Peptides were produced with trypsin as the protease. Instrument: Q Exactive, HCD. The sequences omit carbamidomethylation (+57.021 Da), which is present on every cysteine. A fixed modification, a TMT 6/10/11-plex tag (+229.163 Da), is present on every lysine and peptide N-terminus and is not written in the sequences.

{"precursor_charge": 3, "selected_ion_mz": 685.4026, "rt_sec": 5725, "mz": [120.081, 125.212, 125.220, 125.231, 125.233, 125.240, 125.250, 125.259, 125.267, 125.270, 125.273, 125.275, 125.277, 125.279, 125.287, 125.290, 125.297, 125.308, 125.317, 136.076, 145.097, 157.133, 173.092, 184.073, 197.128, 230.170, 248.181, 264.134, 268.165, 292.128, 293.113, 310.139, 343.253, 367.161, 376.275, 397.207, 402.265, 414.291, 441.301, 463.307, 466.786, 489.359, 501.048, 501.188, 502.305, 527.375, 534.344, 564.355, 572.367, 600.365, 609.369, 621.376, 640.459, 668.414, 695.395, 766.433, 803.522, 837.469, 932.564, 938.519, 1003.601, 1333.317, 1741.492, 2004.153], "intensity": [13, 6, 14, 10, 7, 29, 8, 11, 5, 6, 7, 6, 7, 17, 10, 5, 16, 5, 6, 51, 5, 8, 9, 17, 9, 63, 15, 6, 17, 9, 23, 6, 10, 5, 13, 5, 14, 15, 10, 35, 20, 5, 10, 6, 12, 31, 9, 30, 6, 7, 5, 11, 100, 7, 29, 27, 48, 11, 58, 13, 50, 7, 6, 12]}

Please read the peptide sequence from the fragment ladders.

From precursor m/z 685.4026 and charge 3+, the neutral mass comes to 2053.186 Da.

Stepping through the y ions from the C-terminus, beginning from water plus a proton (19.018):
y2 463.307: +444.289 = a mass that would fit K(+229.16) + S
y3 564.355: +101.048 = T
y4 695.395: +131.040 = M
y5 766.433: +71.038 = A
y6 837.469: +71.036 = A
y7 938.519: +101.050 = T
Last y ion to MH+: 1115.67 = unidentified residues

Reading from the N-terminal end, the b series starts at a proton (1.007):
b1 343.253: +342.246 = L/I with the terminal +229.16
b2 414.291: +71.038 = A
b3 527.375: +113.084 = L/I
b4 640.459: +113.084 = L/I
b5 803.522: +163.063 = Y
b6 932.564: +129.042 = E
b7 1003.601: +71.037 = A

Across the two ladders, b 1003.601 to the complement of y 938.519: 113.08 = L/I

These singly charged ions give only part of the sequence: LALLYEALTAAMT{444.289}. L stands for leucine or isoleucine, which have the same mass.

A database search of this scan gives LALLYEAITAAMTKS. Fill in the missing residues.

K[TMT6plex]S weighs 444.290, for the gap of 444.289.
Peptide mass: 2053.190 Da (calculated).

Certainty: high
Ion assignments: Y immonium 136.076 | internal TA-CO 145.097 | internal TA 173.092 | tag ion 230.170 | internal YE 293.113 | b1 343.253 | b2 414.291 | y2 463.307 | b3 527.375 | y3 564.355 | b4 640.459 | y4 695.395 | y5 766.433 | b5 803.522 | y6 837.469 | b6 932.564 | y7 938.519 | b7 1003.601